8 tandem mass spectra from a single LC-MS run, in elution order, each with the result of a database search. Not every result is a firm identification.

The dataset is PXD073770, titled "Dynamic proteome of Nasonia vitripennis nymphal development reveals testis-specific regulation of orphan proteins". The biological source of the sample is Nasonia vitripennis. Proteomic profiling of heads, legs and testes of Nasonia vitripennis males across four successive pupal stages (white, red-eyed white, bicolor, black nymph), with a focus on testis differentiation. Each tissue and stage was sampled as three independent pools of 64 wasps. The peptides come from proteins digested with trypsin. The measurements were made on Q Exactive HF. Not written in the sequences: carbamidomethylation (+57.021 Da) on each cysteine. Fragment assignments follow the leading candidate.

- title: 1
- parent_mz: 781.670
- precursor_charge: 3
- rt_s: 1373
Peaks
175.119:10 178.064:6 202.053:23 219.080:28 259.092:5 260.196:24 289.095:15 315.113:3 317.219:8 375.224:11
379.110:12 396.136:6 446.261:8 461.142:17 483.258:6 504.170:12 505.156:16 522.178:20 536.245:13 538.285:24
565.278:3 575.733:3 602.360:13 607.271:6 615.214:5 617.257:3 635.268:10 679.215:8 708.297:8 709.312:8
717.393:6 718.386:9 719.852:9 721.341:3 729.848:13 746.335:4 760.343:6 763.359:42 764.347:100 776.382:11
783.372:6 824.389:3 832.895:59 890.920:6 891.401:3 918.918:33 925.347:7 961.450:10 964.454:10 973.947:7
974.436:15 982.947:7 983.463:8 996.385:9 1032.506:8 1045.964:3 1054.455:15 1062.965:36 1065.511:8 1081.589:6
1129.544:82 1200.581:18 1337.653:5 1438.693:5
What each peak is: 260.196 [y2], 317.219 [y3], 446.261 [y4], 1032.506 [y10], 1129.544 [y11], 565.278 [y11 2+], 1200.581 [y12], 1337.653 [y13], 1438.693 [y14], 719.852 [y14 2+], 832.895 [y16 2+], 918.918 [y18 2+], 982.947 [y19 2+], 1062.965 [y20 2+], 219.080 [b2], 379.110 [b3], 679.215 [b6], 824.389 [y16-NH3 2+], 973.947 [y19-H2O 2+], 974.436 [y19-NH3 2+], 1054.455 [y20-NH3 2+], 315.113 [b3-CH4SO], 615.214 [b6-CH4SO], 259.092 [int(EE)], 289.095 [int(CQ)], 461.142 [int(CQGD)], 536.245 [int(PETHA)]
Top candidate: AM[Oxidation]CQGDPETHAPSGNAQEEGIK
Chance of being right: 99%
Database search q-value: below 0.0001

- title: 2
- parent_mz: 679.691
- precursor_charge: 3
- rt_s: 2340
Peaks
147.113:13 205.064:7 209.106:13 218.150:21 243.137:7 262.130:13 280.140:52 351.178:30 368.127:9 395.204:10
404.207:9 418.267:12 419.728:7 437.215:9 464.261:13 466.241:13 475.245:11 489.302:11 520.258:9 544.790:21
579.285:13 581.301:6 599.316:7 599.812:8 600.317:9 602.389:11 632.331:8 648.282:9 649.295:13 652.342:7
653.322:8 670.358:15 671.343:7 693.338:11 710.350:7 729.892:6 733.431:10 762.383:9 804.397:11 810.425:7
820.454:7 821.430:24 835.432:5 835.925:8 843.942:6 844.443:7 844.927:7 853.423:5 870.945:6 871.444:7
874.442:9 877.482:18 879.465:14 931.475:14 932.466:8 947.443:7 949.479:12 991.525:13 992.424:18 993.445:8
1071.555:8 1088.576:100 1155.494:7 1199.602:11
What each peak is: 147.113 [y1], 218.150 [y2], 418.267 [y4], 489.302 [y5], 602.389 [y6], 733.431 [y7], 820.454 [y8], 877.482 [y9], 991.525 [y10], 1088.576 [y11], 544.790 [y11 2+], 729.892 [y14 2+], 843.942 [y16 2+], 879.465 [y17 2+], 632.331 [y18 3+], 280.140 [b3], 351.178 [b4], 464.261 [b5], 579.285 [b6], 693.338 [b7], 821.430 [b8], 949.479 [b9], 475.245 [b9 2+], 1071.555 [y11-NH3], 599.812 [y12-H2O 2+], 600.317 [y12-NH3 2+], 835.432 [y16-NH3 2+], 870.945 [y17-NH3 2+], 262.130 [b3-H2O], 804.397 [b8-NH3], 931.475 [b9-H2O], 932.466 [b9-NH3], 466.241 [b9-H2O 2+], 1199.602 [b12-H2O], 844.927 [b17-H2O 2+], 437.215 [int(HALD)], 844.443 [y16 2+ isotope], 871.444 [y17-NH3 2+ isotope]
Top candidate: AAHALDNKQPNGSMLASIAK
Chance of being right: 99%
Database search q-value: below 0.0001
Organism: Nasonia vitripennis

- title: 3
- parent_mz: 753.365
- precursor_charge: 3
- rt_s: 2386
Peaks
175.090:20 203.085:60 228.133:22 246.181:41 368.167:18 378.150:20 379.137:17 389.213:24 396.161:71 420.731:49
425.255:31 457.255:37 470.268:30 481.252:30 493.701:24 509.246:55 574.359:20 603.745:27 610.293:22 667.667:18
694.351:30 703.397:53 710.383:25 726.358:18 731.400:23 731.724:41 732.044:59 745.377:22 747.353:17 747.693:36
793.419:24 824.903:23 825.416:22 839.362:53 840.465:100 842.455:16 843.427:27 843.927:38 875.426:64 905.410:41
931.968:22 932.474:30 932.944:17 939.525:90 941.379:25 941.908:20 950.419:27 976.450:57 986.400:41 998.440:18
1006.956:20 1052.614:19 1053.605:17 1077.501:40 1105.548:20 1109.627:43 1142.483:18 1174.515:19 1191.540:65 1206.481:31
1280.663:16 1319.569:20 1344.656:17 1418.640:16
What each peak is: 246.181 [y2], 574.359 [y5], 703.397 [y6], 840.465 [y7], 420.731 [y7 2+], 939.525 [y8], 470.268 [y8 2+], 1052.614 [y9], 1109.627 [y10], 824.903 [y15 2+], 875.426 [y16 2+], 931.968 [y17 2+], 396.161 [b4], 509.246 [b5], 610.293 [b6], 839.362 [b9], 986.400 [b10], 493.701 [b10 2+], 1206.481 [b12], 603.745 [b12 2+], 1319.569 [b13], 1418.640 [b14], 950.419 [b18 2+], 1006.956 [b19 2+], 843.427 [y16-CH4SO 2+], 378.150 [b4-H2O], 379.137 [b4-NH3], 1142.483 [b12-CH4SO], 941.908 [b18-NH3 2+], 998.440 [b19-NH3 2+], 368.167 [a4], 481.252 [a5], 747.693 [parent-NH3 3+], 843.927 [y16-CH4SO 2+ isotope], 932.474 [y17 2+ isotope]
Top candidate: NGSHITGGDM[Oxidation]YGIVHENTLVK
Chance of being right: 99%
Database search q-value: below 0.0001
Organism: Nasonia vitripennis
Likely co-fragmented peptide: MAINTACNELNQK, 2+, precursor 753.86. Ions: 203.085 [b2], 389.213 [y3], 905.410 [y7], 976.450 [y8], 1077.501 [y9], 1191.540 [y10]

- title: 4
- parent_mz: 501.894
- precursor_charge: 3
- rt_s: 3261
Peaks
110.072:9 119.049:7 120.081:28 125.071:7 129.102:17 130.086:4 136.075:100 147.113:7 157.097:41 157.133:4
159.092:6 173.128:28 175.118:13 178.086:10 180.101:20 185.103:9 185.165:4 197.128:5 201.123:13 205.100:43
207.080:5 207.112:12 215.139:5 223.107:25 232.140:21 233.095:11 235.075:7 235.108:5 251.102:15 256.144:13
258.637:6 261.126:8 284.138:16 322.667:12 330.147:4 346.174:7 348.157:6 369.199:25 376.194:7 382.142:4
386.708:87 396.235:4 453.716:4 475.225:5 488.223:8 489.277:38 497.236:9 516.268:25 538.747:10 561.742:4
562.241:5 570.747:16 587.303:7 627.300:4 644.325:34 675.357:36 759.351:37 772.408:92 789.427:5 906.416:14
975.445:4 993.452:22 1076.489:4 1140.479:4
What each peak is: 175.118 [y1], 232.140 [y2], 369.199 [y3], 185.103 [y3 2+], 516.268 [y4], 258.637 [y4 2+], 587.303 [y5], 644.325 [y6], 322.667 [y6 2+], 759.351 [y7], 906.416 [y8], 453.716 [y8 2+], 993.452 [y9], 1140.479 [y10], 570.747 [y10 2+], 251.102 [b2], 975.445 [y9-H2O], 488.223 [y9-H2O 2+], 1076.489 [y10-CH4SO], 538.747 [y10-CH4SO 2+], 561.742 [y10-H2O 2+], 346.174 [b3-H2O], 223.107 [a2], 173.128 [int(SI-CO)], 201.123 [int(SI)], 207.080 [int(M[Oxidation]S-CO)], 207.112 [int(SF-CO)], 235.075 [int(M[Oxidation]S)], 235.108 [int(SF)], 261.126 [int(IM[Oxidation])], 348.157 [int(SIM[Oxidation])], 382.142 [int(M[Oxidation]SF)], 110.072 [imm H], 120.081 [imm F], 136.075 [imm Y]
Top candidate: YSIM[Oxidation]SFDGAFHGR
Chance of being right: 99%
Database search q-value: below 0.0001
Organism: Nasonia vitripennis
Likely co-fragmented peptide: TMPWLNSR, 2+, precursor 502.75. Ions: 233.095 [b2], 330.147 [b3], 376.194 [y3], 489.277 [y4], 675.357 [y5], 772.408 [y6]

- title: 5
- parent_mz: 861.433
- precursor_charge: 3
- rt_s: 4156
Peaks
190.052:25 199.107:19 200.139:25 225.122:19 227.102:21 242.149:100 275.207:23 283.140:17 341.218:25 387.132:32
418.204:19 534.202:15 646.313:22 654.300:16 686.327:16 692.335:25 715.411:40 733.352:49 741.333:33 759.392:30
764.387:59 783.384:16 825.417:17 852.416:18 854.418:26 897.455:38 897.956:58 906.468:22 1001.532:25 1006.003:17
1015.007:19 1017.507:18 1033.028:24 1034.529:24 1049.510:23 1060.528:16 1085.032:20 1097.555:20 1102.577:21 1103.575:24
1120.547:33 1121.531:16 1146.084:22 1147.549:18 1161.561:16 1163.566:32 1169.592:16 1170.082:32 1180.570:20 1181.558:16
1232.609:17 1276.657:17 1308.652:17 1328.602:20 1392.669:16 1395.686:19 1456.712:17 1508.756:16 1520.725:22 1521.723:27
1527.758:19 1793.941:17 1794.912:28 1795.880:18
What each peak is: 733.352 [y6], 1103.575 [y9], 1232.609 [y10], 1395.686 [y11], 1508.756 [y12], 1033.028 [y17 2+], 1097.555 [y18 2+], 1146.084 [y19 2+], 764.387 [y19 3+], 1169.592 [b11-H2O]
Top candidate: AGYPENTDIILYEEIKPNM[Oxidation]VEK
Chance of being right: 90%
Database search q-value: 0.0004

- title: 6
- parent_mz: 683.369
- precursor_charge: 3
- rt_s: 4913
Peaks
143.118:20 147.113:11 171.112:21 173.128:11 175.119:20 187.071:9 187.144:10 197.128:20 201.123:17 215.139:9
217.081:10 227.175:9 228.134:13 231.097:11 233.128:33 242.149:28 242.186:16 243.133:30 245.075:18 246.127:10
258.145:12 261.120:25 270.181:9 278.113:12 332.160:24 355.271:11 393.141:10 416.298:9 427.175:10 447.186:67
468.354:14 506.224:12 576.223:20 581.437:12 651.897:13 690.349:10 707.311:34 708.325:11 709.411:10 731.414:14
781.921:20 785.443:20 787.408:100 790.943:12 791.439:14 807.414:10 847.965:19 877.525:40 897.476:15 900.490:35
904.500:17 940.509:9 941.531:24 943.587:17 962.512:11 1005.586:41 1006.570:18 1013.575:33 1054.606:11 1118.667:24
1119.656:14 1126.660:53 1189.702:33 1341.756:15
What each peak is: 707.311 [y6], 941.531 [b10], 1054.606 [b11], 1341.756 [b14], 243.133 [y2-H2O]
Top candidate: GKLTVASIGNLSTVPYADEL
Chance of being right: 60%

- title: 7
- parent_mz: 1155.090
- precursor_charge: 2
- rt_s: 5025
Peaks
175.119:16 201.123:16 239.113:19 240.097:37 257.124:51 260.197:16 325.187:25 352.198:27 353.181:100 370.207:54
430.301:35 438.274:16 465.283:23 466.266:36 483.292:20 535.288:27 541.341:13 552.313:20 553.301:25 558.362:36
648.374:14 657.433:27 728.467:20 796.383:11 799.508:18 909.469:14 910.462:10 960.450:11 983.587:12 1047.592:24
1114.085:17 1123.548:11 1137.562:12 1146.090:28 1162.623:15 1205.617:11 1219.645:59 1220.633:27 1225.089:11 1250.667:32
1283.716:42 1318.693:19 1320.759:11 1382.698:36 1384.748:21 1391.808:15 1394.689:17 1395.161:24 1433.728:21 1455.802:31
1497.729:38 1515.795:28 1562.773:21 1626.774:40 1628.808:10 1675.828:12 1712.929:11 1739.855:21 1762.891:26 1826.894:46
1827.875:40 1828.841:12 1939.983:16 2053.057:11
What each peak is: 260.197 [y2], 430.301 [y4], 558.362 [y5], 657.433 [y6], 728.467 [y7], 799.508 [y8], 1047.592 [y10], 1162.623 [y11], 1219.645 [y12], 1382.698 [y13], 1497.729 [y14], 1626.774 [y15], 1739.855 [y16], 1826.894 [y17], 1939.983 [y18], 2053.057 [y19], 257.124 [b2], 370.207 [b3], 483.292 [b4], 541.341 [y5-NH3], 983.587 [y10-CH4SO], 1433.728 [y14-CH4SO], 1562.773 [y15-CH4SO], 1762.891 [y17-CH4SO], 239.113 [b2-H2O], 240.097 [b2-NH3], 352.198 [b3-H2O], 353.181 [b3-NH3], 465.283 [b4-H2O], 466.266 [b4-NH3], 552.313 [b5-H2O], 553.301 [b5-NH3], 909.469 [b8-H2O], 910.462 [b8-NH3], 1146.090 [parent-H2O 2+], 201.123 [int(LS)]
Top candidate: QQLLSLEDYGDTM[Oxidation]AAVQGLLK
Chance of being right: 99%
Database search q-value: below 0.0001

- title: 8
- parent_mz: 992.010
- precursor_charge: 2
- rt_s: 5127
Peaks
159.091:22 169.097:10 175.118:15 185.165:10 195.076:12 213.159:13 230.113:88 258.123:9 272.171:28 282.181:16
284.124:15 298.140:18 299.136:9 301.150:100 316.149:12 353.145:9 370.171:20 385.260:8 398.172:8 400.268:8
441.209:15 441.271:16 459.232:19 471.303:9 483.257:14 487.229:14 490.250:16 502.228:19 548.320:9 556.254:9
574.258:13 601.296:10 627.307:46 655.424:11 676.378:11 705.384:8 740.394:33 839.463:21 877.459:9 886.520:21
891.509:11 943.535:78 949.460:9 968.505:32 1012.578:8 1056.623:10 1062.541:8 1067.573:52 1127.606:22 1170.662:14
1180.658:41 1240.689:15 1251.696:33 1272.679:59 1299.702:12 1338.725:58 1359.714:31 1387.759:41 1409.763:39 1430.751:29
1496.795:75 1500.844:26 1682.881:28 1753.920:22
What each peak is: 490.250 [y4], 627.307 [y5], 740.394 [y6], 839.463 [y7], 968.505 [y8], 1067.573 [y9], 1180.658 [y10], 1251.696 [y11], 1338.725 [y12], 1409.763 [y13], 705.384 [y13 2+], 1496.795 [y14], 1682.881 [y15], 1753.920 [y16], 877.459 [y16 2+], 230.113 [b2], 301.150 [b3], 487.229 [b4], 574.258 [b5], 284.124 [b3-NH3], 556.254 [b5-H2O], 459.232 [a4], 185.165 [int(IV-CO)], 213.159 [int(IV)], 258.123 [int(AW)], 441.271 [int(IVEV)], 159.091 [imm W]
Top candidate: TQAWSASAIVEVLHDLDK
Chance of being right: 99%
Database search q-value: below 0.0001
Likely co-fragmented peptide: DTVWVSCEGENPADIENIGPIQYIPR, 3+, precursor 991.47. Ions: 175.118 [y1], 272.171 [y2], 316.149 [b3], 502.228 [b4], 548.320 [y4], 601.296 [b5], 676.378 [y5], 886.520 [y7], 943.535 [y8], 1056.623 [y9], 1170.662 [y10], 1299.702 [y11]